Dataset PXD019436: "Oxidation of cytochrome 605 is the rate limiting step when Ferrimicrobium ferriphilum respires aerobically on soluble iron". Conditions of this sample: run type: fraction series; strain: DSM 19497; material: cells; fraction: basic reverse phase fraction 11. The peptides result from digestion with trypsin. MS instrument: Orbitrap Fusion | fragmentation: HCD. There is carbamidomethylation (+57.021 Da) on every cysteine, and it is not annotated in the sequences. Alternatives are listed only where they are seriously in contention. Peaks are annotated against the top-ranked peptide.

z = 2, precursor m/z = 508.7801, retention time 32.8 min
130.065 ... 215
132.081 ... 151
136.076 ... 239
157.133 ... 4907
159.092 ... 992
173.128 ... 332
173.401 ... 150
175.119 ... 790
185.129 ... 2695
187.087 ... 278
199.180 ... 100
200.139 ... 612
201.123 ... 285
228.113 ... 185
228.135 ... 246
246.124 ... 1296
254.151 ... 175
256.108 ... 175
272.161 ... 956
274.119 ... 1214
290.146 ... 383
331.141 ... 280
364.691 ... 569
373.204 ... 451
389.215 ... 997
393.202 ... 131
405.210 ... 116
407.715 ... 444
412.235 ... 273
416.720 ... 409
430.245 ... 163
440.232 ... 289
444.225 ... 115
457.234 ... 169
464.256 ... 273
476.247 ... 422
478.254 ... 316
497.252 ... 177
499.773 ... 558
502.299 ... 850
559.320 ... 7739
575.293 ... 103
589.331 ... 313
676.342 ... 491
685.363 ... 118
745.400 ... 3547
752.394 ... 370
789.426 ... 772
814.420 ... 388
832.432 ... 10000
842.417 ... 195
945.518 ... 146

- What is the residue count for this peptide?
  9 residues in total.

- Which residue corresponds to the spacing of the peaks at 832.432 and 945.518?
  Difference 113.086, in line with leucine or isoleucine (L/I) (residue mass 113.084).

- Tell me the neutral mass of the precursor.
  1015.546 Da, obtained as 2 × (m/z − 1.00728).

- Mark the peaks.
  - 175.119: y1 +R
- 290.146: y2 +D
- 389.215: y3 +V
- 502.299: y4 +L
- 559.320: y5 +G
- 745.400: y6 +W
- 373.204: y6²⁺
- 832.432: y7 +S
- 416.720: y7²⁺
- 945.518: y8 +L
- 185.129: b2 +AL
- 272.161: b3 +S
- 364.691: y6-NH3²⁺
- 814.420: y7-H2O
- 407.715: y7-H2O²⁺
- 464.256: y8-H2O²⁺
- 254.151: b3-H2O
- 440.232: b4-H2O
- 497.252: b5-H2O
- 157.133: a2
- 499.773: p-H2O²⁺
- 173.128: LS-CO internal
- 201.123: LS internal
- 246.124: SW-CO internal
- 256.108: SW-H2O internal
- 274.119: SW internal
- 331.141: SWG internal
- 444.225: LSWG internal
- 159.092: immonium W

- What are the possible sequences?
  ALSWGLVDR
Estimated probability: 99%

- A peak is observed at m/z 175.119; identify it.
  For m/z 175.119, the assignment is y1: the last residue (R), charge 1+.

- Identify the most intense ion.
  The m/z 832.432 peak is y7, meaning the last 7 residues (SWGLVDR), charge 1+.